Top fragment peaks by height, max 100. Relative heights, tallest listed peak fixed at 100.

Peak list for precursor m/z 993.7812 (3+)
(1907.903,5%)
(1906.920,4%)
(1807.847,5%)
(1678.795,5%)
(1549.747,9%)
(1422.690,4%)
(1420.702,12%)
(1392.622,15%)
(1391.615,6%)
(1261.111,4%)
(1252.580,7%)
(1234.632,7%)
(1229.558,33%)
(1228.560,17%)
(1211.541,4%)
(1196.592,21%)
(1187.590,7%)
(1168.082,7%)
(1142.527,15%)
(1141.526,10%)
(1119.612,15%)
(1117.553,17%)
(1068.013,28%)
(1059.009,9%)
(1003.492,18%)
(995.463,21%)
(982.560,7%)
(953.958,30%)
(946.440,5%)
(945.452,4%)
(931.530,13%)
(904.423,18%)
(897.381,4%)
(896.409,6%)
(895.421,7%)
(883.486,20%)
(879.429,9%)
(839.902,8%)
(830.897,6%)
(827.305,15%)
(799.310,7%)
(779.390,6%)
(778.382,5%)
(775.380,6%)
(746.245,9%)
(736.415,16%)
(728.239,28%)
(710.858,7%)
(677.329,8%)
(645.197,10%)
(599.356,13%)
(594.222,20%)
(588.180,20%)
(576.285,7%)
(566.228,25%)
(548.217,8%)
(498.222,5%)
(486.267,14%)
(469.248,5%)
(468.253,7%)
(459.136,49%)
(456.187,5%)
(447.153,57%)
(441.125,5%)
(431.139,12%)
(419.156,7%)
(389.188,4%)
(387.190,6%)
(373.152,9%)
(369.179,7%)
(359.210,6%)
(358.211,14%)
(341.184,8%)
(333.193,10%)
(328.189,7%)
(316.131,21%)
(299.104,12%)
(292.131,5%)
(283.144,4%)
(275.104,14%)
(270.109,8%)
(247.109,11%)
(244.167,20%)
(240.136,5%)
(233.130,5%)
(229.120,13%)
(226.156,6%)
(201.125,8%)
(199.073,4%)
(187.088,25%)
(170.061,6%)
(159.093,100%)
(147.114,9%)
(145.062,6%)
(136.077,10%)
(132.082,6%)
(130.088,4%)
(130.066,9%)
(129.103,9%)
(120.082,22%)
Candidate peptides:
1) C(pyrocam)EWEGTVEVVEEEGEDHVFHLQNPK	70%
Precursor neutral mass: 2978.322 Da
Explained peaks: {"Imm-F": 120.082, "y1-H2O+": 129.103, "y1-NH3+": 130.088, "y1+": 147.114, "Imm-W": 159.093, "internal TV": 201.125, "y2-H2O+": 226.156, "internal VE": 229.120, "y2+": 244.167, "internal EW": 316.131, "internal VEV": 328.189, "y3-NH3+": 341.184, "y3+": 358.211, "internal WEG": 373.152, "internal EGTV": 387.190, "a3+": 431.139, "b3-H2O+": 441.125, "b3+": 459.136, "y4-NH3+": 469.248, "y4+": 486.267, "b4+": 588.180, "y5+": 599.356, "b5+": 645.197, "y12++": 710.858, "b6-H2O+": 728.239, "y6+": 736.415, "b6+": 746.245, "y13++": 775.380, "b7-H2O+": 827.305, "y14-H2O++": 830.897, "y14++": 839.902, "y7+": 883.486, "y15-H2O++": 895.421, "y15++": 904.423, "y16-NH3++": 945.452, "y16++": 953.958, "y8+": 982.560, "y17++": 1003.492, "y18-H2O++": 1059.009, "y18++": 1068.013, "y19++": 1117.553, "y9+": 1119.612, "y20++": 1168.082, "y21-H2O++": 1187.590, "y21++": 1196.592, "y10+": 1234.632, "y22-NH3++": 1252.580, "y22++": 1261.111, "y12+": 1420.702, "y13+": 1549.747, "y14+": 1678.795, "y15+": 1807.847, "y16+": 1906.920}

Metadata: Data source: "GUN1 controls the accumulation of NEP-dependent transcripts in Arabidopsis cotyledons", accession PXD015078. The origin of the sample is Arabidopsis thaliana. Experimental condition: strain: Col-0; genotype: wild type; material: seedlings (cotyledons); treatment: lincomycin; time: 6 days after sowing; extract: soluble protein fraction. Enzyme used for proteolysis: trypsin. Recorded on Q Exactive.